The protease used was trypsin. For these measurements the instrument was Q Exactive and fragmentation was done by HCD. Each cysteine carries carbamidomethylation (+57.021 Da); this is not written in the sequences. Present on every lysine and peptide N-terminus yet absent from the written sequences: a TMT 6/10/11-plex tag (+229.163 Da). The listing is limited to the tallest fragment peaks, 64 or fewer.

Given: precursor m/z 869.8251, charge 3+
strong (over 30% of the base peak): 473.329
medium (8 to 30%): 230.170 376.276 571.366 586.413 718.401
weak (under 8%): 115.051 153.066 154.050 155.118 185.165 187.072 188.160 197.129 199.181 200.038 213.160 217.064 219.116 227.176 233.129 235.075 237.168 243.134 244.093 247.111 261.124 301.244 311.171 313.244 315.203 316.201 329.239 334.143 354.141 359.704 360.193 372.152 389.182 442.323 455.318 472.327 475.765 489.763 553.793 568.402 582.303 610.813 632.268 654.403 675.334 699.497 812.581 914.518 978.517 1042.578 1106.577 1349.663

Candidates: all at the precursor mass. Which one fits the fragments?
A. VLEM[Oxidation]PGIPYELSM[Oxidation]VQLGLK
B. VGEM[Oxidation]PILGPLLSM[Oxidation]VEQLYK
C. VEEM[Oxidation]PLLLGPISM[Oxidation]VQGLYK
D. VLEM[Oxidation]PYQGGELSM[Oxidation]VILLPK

Select D (VLEM[Oxidation]PYQGGELSM[Oxidation]VILLPK). Counting the matched b and y ions gives 5 for A, 3 for B, 2 for C and 13 for D.

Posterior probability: 99%
Matched peaks: GG internal = 115.051; VI-CO internal = 185.165; GE internal = 187.072; IL-CO internal = 199.181; VI internal = 213.160; SM[Oxidation]-H2O internal = 217.064; M[Oxidation]V-CO internal = 219.116; IL internal = 227.176; intact tag = 230.170; PY-CO internal = 233.129; SM[Oxidation] internal = 235.075; y2²⁺ = 237.168; LE internal = 243.134; GGE internal = 244.093; M[Oxidation]V internal = 247.111; PY internal = 261.124; a1 = 301.244; b1 = 329.239; SM[Oxidation]V internal = 334.143; M[Oxidation]VI internal = 360.193; QGGE internal = 372.152; y1 = 376.276; PYQ internal = 389.182; b2 = 442.323; y2-H2O = 455.318; y2 = 473.329; y3-H2O = 568.402; b3 = 571.366; y3 = 586.413; PYQGGE internal = 632.268; b4-CH4SO = 654.403; y4 = 699.497; b4 = 718.401; y5 = 812.581; b6-CH4SO = 914.518; b6 = 978.517; b7-CH4SO = 1042.578; b7 = 1106.577; b10 = 1349.663